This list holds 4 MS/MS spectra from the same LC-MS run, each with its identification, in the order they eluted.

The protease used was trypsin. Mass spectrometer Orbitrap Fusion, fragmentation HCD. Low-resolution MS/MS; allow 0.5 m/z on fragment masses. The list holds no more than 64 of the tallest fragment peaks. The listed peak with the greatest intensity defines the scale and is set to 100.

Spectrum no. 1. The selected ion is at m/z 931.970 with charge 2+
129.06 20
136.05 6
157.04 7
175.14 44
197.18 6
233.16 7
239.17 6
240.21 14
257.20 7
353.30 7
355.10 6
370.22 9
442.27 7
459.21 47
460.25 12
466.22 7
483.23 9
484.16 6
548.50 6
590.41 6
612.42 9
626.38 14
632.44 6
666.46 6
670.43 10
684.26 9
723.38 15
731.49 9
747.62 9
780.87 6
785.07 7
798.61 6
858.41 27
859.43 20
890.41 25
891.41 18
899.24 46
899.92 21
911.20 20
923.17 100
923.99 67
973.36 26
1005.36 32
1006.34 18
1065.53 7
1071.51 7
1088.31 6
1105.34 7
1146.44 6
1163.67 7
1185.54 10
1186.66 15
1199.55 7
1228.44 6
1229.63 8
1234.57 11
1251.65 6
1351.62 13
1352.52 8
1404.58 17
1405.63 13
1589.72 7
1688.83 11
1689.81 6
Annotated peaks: y1 +R = 175.14 | y3 +QR = 459.21 | y7 = 858.41 | y8 +D = 973.36 | y9 +D = 1088.31 | y10 +Y = 1251.65 | y10^2 = 626.38 | y12^2 +LE = 747.62 | b2 +KQ = 257.20 | b3 +L = 370.22 | b4 +L = 483.23 | b5 +E = 612.42 | b7 +YD = 890.41 | b8 +D = 1005.36 | b12 = 1404.58 | b14 +QR = 1688.83 | y1-18 = 157.04 | y3-17 = 442.27 | y9-17 = 1071.51 | y10-17 = 1234.57 | y13-17 = 1589.72 | b2-18 = 239.17 | b2-17 = 240.21 | b3-17 = 353.30 | b4-17 = 466.22 | prec-18^2 = 923.17 | imm Y = 136.05 | y3 13C = 460.25 | b7 13C = 891.41 | b8 13C = 1006.34 | b12 13C = 1405.63 | b14 13C = 1689.81
Possible sequences:
  KQLLEYDDVANDQRR | almost certain, 99%
Calculated monoisotopic mass: 1861.9282 Da
Cleavages seen: 9 of 14

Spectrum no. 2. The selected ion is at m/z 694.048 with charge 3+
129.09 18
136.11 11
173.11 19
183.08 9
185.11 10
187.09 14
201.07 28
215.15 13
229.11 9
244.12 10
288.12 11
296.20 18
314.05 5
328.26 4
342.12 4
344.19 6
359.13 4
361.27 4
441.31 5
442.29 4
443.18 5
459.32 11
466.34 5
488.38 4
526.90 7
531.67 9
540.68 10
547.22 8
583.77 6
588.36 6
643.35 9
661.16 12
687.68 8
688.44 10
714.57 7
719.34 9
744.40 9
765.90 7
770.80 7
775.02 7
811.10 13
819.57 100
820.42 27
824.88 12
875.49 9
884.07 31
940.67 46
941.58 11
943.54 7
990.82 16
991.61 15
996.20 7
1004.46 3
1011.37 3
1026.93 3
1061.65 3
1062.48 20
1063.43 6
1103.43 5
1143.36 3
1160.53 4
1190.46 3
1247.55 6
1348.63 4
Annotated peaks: y2 +LR = 288.12 | y3 +A = 359.13 | y6 +LGN = 643.35 | y7 +T = 744.40 | y8^2 +H = 441.31 | y13^2 = 714.57 | y14^2 +L = 770.80 | y15^2 +P = 819.57 | y16^2 +E = 884.07 | y17^2 +L = 940.67 | y18^2 +T = 990.82 | y18^3 = 661.16 | b2 +VT = 201.07 | b3 +L = 314.05 | b4 +E = 443.18 | b13^2 = 719.34 | y3-17 = 342.12 | b2-18 = 183.08 | b3-18 = 296.20 | a2 = 173.11 | prec-18^3 = 688.44
Possible sequences:
  VTLEPLERGFGHTLGNALR | almost certain, 99%
Calculated monoisotopic mass: 2079.1225 Da
Cleavages seen: 11 of 18

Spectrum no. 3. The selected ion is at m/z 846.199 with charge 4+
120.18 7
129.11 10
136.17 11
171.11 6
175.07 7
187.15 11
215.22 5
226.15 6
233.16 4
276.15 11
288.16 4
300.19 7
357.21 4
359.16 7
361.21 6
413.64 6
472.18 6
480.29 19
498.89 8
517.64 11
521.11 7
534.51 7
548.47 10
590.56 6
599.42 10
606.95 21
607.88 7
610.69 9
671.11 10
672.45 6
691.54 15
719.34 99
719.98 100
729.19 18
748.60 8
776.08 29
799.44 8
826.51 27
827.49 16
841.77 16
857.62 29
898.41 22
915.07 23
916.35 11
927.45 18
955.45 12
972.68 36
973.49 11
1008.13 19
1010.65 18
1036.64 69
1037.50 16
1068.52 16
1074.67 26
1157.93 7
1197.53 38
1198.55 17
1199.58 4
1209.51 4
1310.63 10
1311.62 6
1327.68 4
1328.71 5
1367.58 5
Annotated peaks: y1 +R = 175.07 | y3 +LA = 359.16 | y4 +L = 472.18 | y10^2 = 606.95 | y11^2 +K = 671.11 | y12^2 +P = 719.34 | y13^2 +I = 776.08 | y14^2 +Y = 857.62 | y15^2 +D = 915.07 | y15^3 = 610.69 | y16^2 +D = 972.68 | y17^2 +A = 1008.13 | y17^3 = 672.45 | y18^2 +G = 1036.64 | y18^3 = 691.54 | y19^3 +I = 729.19 | y20^2 +E = 1157.93 | b2 +GE = 187.15 | b7 = 799.44 | b8 +V = 898.41 | b9 +G = 955.45 | b10 +L = 1068.52 | b11 +E = 1197.53 | b11^2 = 599.42 | b12 +I = 1310.63 | b13 +G = 1367.58 | b14^2 +A = 719.98 | b17^2 +DDY = 916.35 | a3 = 288.16 | a9 = 927.45 | prec-18^4 = 841.77 | imm F = 120.18 | imm Y = 136.17 | b11 13C = 1198.55 | b12 13C = 1311.62
Possible sequences:
  GEEVDRIVGLEIGADDYIPKPFNPRELLAR | almost certain, 99%
Calculated monoisotopic mass: 3380.7729 Da
Cleavages seen: 18 of 29

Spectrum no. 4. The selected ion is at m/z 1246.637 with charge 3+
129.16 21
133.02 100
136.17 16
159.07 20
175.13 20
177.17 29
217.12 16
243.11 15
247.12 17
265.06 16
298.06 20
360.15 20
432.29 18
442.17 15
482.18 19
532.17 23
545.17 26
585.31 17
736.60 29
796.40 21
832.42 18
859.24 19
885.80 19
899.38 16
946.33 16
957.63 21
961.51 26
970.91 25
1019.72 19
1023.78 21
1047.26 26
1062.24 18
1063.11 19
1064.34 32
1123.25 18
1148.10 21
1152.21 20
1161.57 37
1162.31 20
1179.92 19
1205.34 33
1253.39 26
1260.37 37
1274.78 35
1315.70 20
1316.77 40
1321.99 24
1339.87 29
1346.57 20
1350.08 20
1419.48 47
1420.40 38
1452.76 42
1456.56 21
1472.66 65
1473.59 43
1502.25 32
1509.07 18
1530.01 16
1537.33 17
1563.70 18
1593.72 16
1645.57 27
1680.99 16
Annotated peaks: y1 +R = 175.13 | y3 +QE = 432.29 | y4 +L = 545.17 | y7 +MGV = 832.42 | y8 +E = 961.51 | y10 +AE = 1161.57 | y11 +L = 1274.78 | y13 +PT = 1472.66 | y23^2 = 1260.37 | y24^2 +L = 1316.77 | y28^2 = 1502.25 | y31^2 +GTE = 1645.57 | y32^2 +A = 1680.99 | b2 +YT = 265.06 | b2^2 = 133.02 | b15 = 1563.70 | b2-18 = 247.12 | b3-18 = 360.15 | b26-18^2 = 1315.70 | imm Y = 136.17 | y13 13C = 1473.59
Possible sequences:
  YTLAGTEVSALLGRMPSAVGYQPTLAEEMGVLQER | highly likely, 90%
Calculated monoisotopic mass: 3736.8804 Da
Cleavages seen: 15 of 34